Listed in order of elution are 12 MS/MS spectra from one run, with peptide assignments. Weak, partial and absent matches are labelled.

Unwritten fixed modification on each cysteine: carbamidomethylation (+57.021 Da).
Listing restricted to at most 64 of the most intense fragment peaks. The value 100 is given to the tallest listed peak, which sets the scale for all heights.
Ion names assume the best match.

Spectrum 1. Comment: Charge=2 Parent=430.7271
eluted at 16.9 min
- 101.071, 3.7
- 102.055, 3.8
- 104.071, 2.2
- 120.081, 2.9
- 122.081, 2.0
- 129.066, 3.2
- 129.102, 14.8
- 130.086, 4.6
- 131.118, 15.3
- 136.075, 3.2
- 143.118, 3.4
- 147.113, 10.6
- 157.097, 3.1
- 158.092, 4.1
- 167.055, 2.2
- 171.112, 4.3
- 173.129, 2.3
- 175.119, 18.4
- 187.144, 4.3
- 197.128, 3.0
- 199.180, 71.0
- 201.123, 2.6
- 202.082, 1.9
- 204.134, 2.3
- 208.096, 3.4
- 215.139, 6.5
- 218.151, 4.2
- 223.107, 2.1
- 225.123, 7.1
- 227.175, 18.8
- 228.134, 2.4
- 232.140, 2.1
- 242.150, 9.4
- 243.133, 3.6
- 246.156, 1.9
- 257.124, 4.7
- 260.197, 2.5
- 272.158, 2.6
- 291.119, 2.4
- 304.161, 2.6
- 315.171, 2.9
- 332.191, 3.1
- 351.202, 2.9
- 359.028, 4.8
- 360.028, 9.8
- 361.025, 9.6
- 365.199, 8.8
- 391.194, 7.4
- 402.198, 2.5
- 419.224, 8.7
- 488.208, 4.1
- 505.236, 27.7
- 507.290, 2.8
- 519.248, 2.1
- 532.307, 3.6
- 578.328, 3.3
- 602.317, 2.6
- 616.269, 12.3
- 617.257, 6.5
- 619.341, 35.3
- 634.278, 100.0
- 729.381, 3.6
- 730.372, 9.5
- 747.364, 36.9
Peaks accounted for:
- 102.055: E immonium
- 158.092: y(1)-NH3
- 175.119: y(1)
- 199.180: a(2)
- 202.082: int(NS)
- 215.139: int(LE-CO)
- 225.123: int(LE-H2O)
- 227.175: b(2)
- 243.133: int(LE)
- 304.161: y(2)
- 391.194: y(3)
- 488.208: y(4)-NH3
- 505.236: y(4)
- 616.269: y(5)-H2O
- 617.257: y(5)-NH3
- 634.278: y(5)
- 747.364: y(6)
Top candidate: LLENSER (high)
Another precursor seems to contribute: IQSLSNAK, charge 2, m/z 430.75; its peaks: y(1) 147.113, y(2) 218.151, b(2) 242.150, y(3) 332.191, y(4) 419.224, y(5) 532.307, y(6) 619.341

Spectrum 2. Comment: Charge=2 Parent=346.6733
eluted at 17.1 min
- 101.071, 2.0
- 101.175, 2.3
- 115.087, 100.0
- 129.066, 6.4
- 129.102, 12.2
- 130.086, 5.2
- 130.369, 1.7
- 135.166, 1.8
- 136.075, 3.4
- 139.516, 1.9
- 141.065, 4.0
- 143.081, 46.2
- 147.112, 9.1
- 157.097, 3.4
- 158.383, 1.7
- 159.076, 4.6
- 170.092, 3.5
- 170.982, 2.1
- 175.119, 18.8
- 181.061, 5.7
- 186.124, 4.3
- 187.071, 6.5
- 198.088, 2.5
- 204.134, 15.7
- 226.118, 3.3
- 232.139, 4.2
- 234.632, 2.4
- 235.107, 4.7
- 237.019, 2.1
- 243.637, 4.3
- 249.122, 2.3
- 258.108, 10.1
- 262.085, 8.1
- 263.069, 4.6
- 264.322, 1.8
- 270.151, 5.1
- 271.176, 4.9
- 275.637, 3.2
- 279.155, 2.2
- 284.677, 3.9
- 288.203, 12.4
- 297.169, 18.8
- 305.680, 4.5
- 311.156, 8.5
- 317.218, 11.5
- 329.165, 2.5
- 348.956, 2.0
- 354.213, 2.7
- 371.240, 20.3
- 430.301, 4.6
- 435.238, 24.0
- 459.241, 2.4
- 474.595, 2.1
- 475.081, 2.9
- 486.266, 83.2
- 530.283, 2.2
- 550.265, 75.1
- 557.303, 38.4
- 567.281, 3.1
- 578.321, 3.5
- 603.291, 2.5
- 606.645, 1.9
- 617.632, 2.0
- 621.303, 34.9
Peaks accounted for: nothing assigned
Top candidate: not identified

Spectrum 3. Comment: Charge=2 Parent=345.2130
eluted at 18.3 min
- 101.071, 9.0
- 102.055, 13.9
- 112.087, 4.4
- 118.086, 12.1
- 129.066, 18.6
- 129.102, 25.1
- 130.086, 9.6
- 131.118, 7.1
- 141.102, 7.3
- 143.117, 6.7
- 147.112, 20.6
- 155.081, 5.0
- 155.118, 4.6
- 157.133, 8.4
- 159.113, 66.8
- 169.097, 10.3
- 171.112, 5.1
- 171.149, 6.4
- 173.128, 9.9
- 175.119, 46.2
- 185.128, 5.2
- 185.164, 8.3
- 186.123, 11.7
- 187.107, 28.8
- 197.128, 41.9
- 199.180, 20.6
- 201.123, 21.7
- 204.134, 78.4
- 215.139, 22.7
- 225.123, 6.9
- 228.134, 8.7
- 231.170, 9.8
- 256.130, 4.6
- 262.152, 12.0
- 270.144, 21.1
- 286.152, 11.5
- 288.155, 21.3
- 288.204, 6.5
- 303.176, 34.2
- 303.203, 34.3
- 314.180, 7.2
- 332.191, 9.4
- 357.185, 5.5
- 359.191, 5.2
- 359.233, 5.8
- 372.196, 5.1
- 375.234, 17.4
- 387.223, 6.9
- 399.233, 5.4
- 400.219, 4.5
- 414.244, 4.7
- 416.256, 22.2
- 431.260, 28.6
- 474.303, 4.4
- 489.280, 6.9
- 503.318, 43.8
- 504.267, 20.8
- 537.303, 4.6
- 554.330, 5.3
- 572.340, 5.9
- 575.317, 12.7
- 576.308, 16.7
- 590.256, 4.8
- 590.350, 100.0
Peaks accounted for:
- 129.102: y(1)-H2O
- 130.086: y(1)-NH3
- 147.112: y(1)
- 159.113: a(2)
- 169.097: b(2)-H2O
- 186.123: y(2)-H2O
- 187.107: b(2)
- 204.134: y(2)
- 256.130: b(3)-H2O
- 270.144: int(SSL-H2O)
- 288.155: int(SSL)
- 303.203: y(3)
- 387.223: b(4)
- 503.318: y(5)
- 572.340: y(6)-H2O
- 590.350: y(6)
Top candidate: VSSLVGK (medium)

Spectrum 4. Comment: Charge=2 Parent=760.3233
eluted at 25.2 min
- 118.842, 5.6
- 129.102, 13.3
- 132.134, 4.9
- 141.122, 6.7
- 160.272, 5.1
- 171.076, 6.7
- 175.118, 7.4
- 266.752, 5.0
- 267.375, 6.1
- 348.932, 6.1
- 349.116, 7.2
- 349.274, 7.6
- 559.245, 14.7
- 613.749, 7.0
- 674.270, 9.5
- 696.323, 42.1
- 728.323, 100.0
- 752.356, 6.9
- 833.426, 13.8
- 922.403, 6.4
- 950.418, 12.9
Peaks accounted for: nothing assigned
Top candidate: unknown

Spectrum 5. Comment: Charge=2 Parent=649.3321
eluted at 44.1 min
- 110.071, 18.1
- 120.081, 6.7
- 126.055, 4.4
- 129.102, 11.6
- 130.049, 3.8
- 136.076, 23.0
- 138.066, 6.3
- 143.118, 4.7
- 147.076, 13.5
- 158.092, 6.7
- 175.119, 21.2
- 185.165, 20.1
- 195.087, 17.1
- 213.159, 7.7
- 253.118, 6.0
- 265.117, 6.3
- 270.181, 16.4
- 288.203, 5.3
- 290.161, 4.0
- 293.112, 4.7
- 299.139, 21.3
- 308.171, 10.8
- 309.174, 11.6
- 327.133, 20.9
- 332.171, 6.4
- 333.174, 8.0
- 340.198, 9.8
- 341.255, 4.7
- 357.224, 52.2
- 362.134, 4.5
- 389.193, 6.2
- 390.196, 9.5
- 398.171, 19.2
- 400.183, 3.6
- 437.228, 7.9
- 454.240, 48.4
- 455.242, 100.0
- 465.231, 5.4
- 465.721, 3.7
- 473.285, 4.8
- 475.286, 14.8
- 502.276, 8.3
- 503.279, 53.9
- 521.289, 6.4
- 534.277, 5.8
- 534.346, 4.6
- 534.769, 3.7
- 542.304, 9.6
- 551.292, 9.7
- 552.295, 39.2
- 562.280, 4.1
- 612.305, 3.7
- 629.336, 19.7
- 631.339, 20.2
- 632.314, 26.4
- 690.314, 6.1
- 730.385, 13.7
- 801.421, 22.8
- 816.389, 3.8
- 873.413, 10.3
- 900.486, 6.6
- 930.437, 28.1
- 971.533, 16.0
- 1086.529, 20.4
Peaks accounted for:
- 136.076: Y immonium
- 158.092: y(1)-NH3
- 175.119: y(1)
- 299.139: a(2)
- 327.133: b(2)
- 398.171: b(3)
- 612.305: y(6)-NH3
- 629.336: y(6)
- 730.385: y(7)
- 801.421: y(8)
- 900.486: y(9)
- 971.533: y(10)
Top candidate: YYAVATPGATQR (fairly high)

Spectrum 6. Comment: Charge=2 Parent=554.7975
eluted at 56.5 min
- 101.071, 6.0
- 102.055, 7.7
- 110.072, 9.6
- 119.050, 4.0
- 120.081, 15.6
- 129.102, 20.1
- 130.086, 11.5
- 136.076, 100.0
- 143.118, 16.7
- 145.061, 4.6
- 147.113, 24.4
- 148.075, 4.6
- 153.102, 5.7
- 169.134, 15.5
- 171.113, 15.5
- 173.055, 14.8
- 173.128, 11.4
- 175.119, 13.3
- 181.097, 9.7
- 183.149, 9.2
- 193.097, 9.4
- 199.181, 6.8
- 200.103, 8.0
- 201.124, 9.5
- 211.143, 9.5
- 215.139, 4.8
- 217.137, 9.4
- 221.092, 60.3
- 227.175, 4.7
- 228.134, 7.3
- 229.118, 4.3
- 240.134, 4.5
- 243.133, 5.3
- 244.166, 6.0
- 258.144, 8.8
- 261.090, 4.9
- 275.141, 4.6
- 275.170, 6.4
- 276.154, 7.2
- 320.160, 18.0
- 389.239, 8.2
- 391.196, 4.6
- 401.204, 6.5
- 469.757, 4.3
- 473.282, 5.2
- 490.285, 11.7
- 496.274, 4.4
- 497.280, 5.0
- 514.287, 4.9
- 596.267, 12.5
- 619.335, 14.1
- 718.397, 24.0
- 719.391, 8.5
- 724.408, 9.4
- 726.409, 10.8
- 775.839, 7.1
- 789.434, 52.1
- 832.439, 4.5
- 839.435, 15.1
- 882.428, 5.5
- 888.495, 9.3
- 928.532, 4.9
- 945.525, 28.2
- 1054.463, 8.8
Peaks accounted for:
- 101.071: Q immonium
- 136.076: Y immonium
- 175.119: y(1)
- 193.097: a(2)
- 221.092: b(2)
- 320.160: b(3)
- 789.434: y(7)
- 888.495: y(8)
- 945.525: y(9)
Top candidate: YGVVGRQSSR (very low)

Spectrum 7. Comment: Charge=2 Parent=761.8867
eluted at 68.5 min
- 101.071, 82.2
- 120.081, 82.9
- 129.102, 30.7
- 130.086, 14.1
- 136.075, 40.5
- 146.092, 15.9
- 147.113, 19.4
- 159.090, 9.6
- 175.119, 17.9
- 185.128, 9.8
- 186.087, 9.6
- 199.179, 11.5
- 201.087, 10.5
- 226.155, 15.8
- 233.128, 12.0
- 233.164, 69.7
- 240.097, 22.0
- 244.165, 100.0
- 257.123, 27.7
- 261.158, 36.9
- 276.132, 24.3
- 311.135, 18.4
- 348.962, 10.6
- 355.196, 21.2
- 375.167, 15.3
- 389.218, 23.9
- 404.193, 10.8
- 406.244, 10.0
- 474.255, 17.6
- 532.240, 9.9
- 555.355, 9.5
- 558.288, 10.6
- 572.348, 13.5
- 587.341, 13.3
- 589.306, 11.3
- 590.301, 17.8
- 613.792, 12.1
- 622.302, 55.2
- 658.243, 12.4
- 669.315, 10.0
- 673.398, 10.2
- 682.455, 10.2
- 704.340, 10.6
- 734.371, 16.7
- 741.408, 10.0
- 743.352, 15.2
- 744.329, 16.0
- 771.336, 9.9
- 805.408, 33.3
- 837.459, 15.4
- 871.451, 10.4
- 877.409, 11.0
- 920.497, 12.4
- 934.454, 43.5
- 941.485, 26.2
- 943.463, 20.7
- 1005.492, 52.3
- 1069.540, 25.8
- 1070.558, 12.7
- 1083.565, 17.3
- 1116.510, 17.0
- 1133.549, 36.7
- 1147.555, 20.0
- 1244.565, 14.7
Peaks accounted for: nothing assigned
Top candidate: unidentified

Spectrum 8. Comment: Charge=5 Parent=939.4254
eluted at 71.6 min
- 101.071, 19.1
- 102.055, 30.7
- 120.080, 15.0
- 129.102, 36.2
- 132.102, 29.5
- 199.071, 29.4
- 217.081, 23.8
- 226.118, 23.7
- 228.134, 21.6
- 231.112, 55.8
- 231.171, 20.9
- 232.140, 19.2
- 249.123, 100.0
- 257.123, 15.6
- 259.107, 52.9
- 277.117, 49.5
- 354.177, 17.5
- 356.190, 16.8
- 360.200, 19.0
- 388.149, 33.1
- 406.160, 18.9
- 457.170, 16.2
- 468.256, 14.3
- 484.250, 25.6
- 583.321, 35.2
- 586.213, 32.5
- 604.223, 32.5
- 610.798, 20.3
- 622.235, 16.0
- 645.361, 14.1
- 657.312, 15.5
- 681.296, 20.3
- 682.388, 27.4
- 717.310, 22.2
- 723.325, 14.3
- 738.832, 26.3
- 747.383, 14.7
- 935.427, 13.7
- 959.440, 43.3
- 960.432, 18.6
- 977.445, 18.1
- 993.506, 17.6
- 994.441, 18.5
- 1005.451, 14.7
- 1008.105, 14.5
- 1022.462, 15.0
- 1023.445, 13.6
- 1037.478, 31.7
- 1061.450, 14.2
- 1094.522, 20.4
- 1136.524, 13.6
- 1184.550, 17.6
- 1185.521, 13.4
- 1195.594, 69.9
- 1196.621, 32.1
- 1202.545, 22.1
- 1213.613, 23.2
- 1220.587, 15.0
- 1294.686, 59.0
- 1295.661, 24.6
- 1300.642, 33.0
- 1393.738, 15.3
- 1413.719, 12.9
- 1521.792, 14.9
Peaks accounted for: nothing assigned
Top candidate: no peptide assigned

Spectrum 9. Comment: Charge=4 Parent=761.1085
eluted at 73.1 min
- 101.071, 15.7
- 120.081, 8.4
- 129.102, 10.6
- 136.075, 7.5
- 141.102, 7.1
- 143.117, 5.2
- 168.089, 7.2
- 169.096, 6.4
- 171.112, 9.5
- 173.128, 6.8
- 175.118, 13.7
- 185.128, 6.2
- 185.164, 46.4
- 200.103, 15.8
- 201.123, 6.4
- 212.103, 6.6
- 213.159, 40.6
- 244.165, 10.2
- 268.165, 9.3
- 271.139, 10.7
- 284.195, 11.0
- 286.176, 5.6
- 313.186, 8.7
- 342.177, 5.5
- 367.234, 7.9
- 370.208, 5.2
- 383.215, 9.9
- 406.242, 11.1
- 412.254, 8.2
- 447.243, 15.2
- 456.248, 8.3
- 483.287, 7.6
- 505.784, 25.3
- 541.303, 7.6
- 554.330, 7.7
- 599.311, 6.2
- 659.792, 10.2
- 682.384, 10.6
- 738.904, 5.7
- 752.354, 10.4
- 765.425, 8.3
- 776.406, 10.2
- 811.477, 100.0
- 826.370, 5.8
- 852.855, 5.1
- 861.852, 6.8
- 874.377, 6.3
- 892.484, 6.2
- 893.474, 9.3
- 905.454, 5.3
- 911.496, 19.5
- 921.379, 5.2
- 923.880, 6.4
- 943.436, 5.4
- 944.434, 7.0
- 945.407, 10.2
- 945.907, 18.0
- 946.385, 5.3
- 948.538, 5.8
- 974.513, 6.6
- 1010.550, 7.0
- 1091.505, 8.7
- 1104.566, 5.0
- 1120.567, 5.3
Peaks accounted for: nothing assigned
Top candidate: unidentified

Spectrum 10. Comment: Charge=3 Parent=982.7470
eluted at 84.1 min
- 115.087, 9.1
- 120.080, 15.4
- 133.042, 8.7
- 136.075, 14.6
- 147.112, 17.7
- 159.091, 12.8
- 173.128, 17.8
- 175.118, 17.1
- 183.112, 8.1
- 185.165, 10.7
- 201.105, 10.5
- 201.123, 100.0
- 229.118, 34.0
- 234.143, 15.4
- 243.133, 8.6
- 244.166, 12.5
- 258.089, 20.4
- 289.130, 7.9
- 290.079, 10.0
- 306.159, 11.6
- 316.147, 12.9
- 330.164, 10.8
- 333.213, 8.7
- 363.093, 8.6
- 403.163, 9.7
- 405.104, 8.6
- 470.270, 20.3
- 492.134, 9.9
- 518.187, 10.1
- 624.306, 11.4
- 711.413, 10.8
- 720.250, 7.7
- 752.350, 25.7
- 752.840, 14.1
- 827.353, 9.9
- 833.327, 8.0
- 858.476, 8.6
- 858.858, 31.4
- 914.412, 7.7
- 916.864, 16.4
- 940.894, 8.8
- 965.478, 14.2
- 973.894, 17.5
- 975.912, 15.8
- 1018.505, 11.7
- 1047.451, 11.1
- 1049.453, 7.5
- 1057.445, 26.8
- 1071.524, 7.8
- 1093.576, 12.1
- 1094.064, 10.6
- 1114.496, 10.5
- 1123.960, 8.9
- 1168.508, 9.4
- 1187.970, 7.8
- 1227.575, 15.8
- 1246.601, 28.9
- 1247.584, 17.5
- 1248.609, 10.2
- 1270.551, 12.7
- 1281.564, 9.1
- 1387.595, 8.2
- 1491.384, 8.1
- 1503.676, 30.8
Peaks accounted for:
- 120.080: F immonium
- 133.042: C(cam) immonium
- 136.075: Y immonium
- 147.112: y(1)
- 201.123: a(2)
- 229.118: b(2)
- 234.143: y(2)
- 243.133: int(EI)
- 258.089: int(PC)
- 290.079: int(CE)
- 316.147: b(3)
- 333.213: y(3)
- 363.093: int(SDC)
- 403.163: int(CEI)
- 405.104: int(DCE)
- 470.270: y(4)
- 492.134: int(SDCE)
- 518.187: int(DCEI)
- 711.413: y(7)
- 720.250: b(6)
- 752.350: y(13) 2+
- 833.327: b(7)
- 858.476: y(8)
- 975.912: y(17) 2+
- 1018.505: y(9)
- 1057.445: y(18) 2+
- 1246.601: y(11)
- 1503.676: y(13)
Top candidate: DLSDCEIYASCEPCPMCFGAIHVSK (high)

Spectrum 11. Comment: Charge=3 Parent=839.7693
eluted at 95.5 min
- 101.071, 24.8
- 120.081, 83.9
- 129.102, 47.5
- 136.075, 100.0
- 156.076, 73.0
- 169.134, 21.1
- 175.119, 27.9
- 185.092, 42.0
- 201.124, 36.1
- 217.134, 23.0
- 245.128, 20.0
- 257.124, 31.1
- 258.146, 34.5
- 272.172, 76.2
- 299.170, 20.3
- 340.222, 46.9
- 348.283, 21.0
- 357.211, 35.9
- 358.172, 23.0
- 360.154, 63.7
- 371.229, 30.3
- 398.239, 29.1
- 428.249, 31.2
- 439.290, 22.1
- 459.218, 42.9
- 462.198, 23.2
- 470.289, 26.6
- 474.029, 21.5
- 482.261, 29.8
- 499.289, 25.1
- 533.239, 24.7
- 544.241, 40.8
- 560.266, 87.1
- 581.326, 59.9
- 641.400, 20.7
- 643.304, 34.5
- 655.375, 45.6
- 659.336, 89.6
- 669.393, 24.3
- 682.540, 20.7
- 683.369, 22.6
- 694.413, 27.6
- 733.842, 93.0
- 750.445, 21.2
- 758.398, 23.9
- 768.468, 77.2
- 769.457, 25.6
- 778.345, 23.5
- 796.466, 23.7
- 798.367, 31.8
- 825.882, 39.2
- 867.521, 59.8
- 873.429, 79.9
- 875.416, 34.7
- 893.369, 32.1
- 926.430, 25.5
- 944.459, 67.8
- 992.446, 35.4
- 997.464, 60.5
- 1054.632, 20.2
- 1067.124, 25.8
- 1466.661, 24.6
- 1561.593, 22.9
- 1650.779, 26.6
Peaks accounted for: nothing assigned
Top candidate: no peptide assigned

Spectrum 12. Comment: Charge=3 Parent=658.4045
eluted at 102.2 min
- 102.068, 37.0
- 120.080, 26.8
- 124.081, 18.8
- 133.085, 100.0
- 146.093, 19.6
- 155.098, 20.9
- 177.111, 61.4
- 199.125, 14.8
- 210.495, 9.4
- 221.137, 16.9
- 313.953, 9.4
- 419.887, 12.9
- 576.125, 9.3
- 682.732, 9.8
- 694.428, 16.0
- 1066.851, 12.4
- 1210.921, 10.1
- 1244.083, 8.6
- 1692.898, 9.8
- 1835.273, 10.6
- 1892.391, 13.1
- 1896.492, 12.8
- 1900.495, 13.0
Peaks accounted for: nothing assigned
Top candidate: no confident match

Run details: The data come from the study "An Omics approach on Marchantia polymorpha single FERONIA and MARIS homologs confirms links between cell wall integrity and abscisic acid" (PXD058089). Sample: Marchantia polymorpha. Sample details: run type: fraction series; material: thallus with rhizoids; pooled conditions: Tak-1, Tak-2, Mpfer-1, Mpmri-1; extract: strong cation exchange fractionation; fraction: SCX fraction 6. Protease used: trypsin. MS/MS on Q Exactive Plus, fragmentation by HCD.